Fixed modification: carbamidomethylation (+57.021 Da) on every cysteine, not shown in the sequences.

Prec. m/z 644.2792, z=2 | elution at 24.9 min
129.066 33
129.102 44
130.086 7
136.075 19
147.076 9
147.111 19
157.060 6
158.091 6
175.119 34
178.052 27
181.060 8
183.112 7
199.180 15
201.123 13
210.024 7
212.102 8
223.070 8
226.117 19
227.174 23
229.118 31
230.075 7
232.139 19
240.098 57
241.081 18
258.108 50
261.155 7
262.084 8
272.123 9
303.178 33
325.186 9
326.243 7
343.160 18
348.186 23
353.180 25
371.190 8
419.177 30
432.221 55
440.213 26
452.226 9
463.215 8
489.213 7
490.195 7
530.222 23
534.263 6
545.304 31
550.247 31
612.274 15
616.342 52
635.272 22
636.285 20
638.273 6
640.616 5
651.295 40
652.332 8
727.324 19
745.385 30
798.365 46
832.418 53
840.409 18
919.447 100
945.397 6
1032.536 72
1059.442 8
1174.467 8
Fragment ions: 147.111 [y1 +K], 261.155 [y2 +N], 348.186 [y3 +S], 463.215 [y4 +D], 550.247 [y5 +S], 651.295 [y6 +T], 798.365 [y7 +F], 945.397 [y8 +M[Oxidation]], 1059.442 [y9 +N], 530.222 [y9(2+)], 1174.467 [y10 +D], 229.118 [b2 +LD], 343.160 [b3 +N], 490.195 [b4 +M[Oxidation]], 129.102 [y1-18], 130.086 [y1-17], 201.123 [a2], 635.272 [precursor-18(2+)]
Proposed sequence: LDNM[Oxidation]FTSDSNK
Probability correct: 0.99
Monoisotopic mass: 1286.5449 Da | Intensity explained: 26% | Bonds covered: 10 of 10 | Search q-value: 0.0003 | Protein: Nuclear pore complex protein DDB_G0274915 (DDB_G0274915, Q555D2)

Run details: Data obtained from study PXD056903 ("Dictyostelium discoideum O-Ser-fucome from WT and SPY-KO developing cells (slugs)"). The sample originates from Dictyostelium discoideum. Digestion of the proteins employed trypsin. The fragmentation method was HCD, and the measurements were made on Q Exactive Plus.